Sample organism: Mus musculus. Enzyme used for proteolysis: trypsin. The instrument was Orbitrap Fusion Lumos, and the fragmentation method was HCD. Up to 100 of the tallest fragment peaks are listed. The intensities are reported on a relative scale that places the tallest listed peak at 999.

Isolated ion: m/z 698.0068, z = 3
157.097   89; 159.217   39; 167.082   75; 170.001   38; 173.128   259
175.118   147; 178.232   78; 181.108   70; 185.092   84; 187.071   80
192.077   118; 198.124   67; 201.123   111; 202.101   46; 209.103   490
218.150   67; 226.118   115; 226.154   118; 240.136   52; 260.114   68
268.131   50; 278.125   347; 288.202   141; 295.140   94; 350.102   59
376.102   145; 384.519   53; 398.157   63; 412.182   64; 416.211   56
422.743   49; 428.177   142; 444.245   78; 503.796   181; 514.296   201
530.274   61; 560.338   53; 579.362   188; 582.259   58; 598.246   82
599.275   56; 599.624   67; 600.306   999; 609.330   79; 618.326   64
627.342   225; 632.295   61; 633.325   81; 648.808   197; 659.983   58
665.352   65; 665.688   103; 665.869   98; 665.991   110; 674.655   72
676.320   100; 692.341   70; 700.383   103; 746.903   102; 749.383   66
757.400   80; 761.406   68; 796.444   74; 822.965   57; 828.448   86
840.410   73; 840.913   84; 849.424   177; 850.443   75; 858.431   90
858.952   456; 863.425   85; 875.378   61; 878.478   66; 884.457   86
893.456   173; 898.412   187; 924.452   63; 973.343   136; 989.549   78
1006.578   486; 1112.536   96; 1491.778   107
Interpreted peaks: 181.108 -> a2, 209.103 -> b2, 278.125 -> b3-H3PO4, 376.102 -> b3, 412.182 -> int(PQGE), 503.796 -> y9²⁺, 560.338 -> y10²⁺, 598.246 -> int(PQGEGE), 665.352 -> precursor-H3PO4³⁺, 665.688 -> precursor-H3PO4³⁺+i, 796.444 -> y7, 850.443 -> y16-NH3²⁺, 858.952 -> y16²⁺, 893.456 -> y17-H3PO4²⁺, 924.452 -> b18-H3PO4²⁺, 973.343 -> b9, 989.549 -> y9-NH3, 1006.578 -> y9, 1491.778 -> y14
Likeliest peptide: AHS(ph)PQGEGEIPLHRGEAVK - 90%
Chemical formula: C86H139N28O31P
Calculated monoisotopic mass: 2090.9899 Da
Precursor error: +4.2 ppm
Precursor neutral mass: 2090.999 Da